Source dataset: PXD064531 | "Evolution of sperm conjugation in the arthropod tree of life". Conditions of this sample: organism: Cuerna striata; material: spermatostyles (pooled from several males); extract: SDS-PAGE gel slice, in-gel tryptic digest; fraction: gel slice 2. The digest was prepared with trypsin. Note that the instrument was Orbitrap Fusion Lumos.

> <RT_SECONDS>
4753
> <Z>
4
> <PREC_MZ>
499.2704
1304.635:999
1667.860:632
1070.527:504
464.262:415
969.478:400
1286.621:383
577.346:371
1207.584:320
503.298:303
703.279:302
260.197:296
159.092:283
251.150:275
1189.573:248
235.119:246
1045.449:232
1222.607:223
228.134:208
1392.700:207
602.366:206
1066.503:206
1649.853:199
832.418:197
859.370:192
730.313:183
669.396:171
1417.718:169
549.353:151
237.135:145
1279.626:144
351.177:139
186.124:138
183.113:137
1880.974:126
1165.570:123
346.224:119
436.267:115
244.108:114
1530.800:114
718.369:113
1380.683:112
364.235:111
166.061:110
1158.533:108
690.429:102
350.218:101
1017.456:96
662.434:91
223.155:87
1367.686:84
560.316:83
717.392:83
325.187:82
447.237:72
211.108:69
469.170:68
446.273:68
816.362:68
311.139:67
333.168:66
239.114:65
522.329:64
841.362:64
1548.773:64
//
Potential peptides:
1. LNVHLIPHTHDDVGWLK (confidence 65%)
2. INVHLIPHTHDDVGWLK (confidence 30%)
Measured neutral mass: 1993.052 Da
What each peak is under the best match: 159.092 Imm-W | 211.108 b2-NH3+ | 223.155 internal HL-CO | 228.134 b2+ | 235.119 internal PH | 237.135 internal VH | 239.114 internal HT | 244.108 internal GW | 251.150 internal HL | 260.197 y2+ | 350.218 internal VHL | 351.177 internal NVH | 364.235 internal HLI | 436.267 a4+ | 446.273 y3+ | 447.237 b4-NH3+ | 464.262 b4+ | 469.170 internal THDD | 503.298 y4+ | 549.353 a5+ | 560.316 b5-NH3+ | 577.346 b5+ | 602.366 y5+ | 662.434 a6+ | 690.429 b6+ | 703.279 internal PHTHDD | 717.392 y6+ | 832.418 y7+ | 969.478 y8+ | 1070.527 y9+ | 1189.573 y10-H2O+ | 1207.584 y10+ | 1286.621 y11-H2O+ | 1304.635 y11+ | 1392.700 b12+ | 1417.718 y12+ | 1530.800 y13+ | 1649.853 y14-H2O+ | 1667.860 y14+ | 1880.974 y16+